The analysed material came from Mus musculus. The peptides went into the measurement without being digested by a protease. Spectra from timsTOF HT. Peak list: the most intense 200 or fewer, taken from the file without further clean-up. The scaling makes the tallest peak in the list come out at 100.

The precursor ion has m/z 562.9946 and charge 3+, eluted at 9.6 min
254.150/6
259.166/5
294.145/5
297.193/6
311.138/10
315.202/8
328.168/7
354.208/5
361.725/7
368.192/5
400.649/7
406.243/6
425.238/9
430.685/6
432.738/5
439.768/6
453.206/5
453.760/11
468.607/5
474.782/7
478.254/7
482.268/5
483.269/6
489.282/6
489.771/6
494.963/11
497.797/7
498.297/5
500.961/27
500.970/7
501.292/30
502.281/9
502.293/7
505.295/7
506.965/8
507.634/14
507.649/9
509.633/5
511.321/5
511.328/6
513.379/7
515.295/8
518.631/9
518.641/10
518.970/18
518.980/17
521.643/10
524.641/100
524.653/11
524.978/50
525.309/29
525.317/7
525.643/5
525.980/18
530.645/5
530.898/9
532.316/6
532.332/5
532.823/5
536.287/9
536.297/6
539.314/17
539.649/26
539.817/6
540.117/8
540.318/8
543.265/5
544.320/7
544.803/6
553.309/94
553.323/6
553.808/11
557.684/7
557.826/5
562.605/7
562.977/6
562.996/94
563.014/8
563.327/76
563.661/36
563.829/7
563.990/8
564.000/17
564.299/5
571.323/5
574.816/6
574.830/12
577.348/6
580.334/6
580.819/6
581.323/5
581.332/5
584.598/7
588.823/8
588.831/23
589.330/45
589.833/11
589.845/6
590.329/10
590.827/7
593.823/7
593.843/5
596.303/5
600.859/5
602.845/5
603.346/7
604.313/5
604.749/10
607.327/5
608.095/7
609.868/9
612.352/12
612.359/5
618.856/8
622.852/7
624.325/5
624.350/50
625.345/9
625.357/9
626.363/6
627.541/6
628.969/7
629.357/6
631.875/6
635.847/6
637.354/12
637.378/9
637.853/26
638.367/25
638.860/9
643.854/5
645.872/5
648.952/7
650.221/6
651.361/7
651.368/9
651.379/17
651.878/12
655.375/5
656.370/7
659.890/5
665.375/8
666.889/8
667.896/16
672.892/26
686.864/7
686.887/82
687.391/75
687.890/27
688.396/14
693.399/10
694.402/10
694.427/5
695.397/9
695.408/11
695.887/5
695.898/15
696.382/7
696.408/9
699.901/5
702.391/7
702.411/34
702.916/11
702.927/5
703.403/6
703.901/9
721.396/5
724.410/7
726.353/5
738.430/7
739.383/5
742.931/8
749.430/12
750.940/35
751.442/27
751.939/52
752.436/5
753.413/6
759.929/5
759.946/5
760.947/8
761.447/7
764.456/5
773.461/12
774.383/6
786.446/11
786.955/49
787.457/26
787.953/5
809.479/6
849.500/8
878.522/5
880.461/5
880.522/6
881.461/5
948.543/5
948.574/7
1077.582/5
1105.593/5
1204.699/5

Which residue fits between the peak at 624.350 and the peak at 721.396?
The spacing of 97.046 matches proline (P), whose residue mass is 97.053.

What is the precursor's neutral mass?
A neutral mass of 1685.962 Da follows from (m/z − 1.00728) × 3.

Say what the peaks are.
562.996 precursor(3+); 553.309 b6; 686.887 b15(2+); 563.327 precursor(3+)+i; 687.391 b15(2+)+i; 624.350 b7; 563.661 precursor(3+)+2i; 750.940 b16(2+); 687.890 b15(2+)+2i; 751.442 b16(2+)+i; 539.649 y17(3+)+i; 588.831 b13(2+); 564.000 precursor(3+)+3i; 539.314 y17(3+); 695.898 y15(2+); 688.396 b15(2+)+3i; 637.354 b14(2+); 453.760 b10(2+); 786.446 b17(2+); 693.399 y7-NH3; 625.357 b7+i; 536.287 b6-NH3; 563.990 precursor(3+)+3i; 315.202 y3; 506.965 y16(3+); 849.500 b9; 525.317 a6; 532.316 y11(2+); 489.282 b11(2+); 626.363 b7+2i; 631.875 y13(2+); 544.803 b12-NH3(2+); 297.193 b3; 721.396 b8; 759.946 y16(2+); 368.192 internal AQAP; 511.321 y5; 607.327 b7-NH3; 482.268 internal PKGAQ; 354.208 b4; 1105.593 b12

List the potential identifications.
APKGAQAPKGAQAPVKAP (99%)